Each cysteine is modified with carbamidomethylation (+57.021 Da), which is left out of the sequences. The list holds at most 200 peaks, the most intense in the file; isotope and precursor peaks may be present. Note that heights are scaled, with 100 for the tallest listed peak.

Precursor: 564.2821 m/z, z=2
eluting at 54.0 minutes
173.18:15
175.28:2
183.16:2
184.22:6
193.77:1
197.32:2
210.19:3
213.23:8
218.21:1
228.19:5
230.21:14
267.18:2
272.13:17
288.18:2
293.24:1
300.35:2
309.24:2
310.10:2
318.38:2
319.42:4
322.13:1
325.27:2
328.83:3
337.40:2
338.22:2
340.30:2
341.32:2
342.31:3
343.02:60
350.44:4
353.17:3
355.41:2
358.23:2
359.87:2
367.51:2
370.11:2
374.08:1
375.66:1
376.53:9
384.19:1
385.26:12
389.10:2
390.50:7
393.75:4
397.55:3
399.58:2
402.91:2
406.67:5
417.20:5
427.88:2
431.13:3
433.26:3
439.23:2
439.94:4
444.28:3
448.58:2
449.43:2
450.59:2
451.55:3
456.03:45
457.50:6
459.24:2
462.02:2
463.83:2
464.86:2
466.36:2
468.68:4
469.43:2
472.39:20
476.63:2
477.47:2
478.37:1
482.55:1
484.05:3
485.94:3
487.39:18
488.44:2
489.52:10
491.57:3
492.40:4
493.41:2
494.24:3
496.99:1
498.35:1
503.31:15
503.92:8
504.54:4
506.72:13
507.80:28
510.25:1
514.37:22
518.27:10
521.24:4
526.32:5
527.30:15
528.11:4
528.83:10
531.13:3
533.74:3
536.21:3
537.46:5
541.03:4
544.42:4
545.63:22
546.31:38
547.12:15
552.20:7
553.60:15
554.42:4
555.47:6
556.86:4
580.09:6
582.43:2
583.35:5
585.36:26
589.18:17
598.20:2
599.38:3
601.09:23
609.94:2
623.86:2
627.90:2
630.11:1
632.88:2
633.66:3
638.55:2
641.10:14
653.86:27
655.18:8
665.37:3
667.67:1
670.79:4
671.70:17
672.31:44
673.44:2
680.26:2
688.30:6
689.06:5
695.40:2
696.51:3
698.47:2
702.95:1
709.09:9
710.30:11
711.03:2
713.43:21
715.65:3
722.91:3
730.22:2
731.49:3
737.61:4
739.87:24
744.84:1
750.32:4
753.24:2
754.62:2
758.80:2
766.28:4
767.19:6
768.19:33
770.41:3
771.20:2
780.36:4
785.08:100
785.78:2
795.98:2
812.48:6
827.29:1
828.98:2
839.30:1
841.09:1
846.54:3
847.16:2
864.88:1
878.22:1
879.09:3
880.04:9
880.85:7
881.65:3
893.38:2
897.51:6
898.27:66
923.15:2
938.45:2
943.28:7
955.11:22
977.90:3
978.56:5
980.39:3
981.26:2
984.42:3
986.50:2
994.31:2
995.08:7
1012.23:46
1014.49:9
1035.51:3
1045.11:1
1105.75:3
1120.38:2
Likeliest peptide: EDIENAILGGP
Estimated probability: 99%
Molecular formula: C48H78N12O19
Calculated mass: 1126.5506 Da
Error: -0.9 ppm
Explained intensity: 34%
Cleavages seen: 6 of 10
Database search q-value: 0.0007
Protein: Os05g0569200 protein (Os05g0569200, B9FI74)
Peaks accounted for:
785.08: b7
898.27: b8
343.02: y4
1012.23: b10
456.03: y5
672.31: b6
768.19: b7-NH3
601.09: b5
527.30: y6
641.10: y7
655.18: b6-NH3
767.19: b7-H2O
528.11: y6+i
980.39: y10-H2O
673.44: b6+i
981.26: y10-H2O+i

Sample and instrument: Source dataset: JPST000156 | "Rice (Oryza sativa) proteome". Organism(s): Oryza sativa. Sample conditions: material: undifferentiated cultured cells; extract: tryptic digest; fraction: SCX flow-through. Cleavage enzyme: trypsin. Precursors were fragmented using CID; instrument: LTQ Orbitrap. Expect fragment mass errors of up to 0.5 m/z.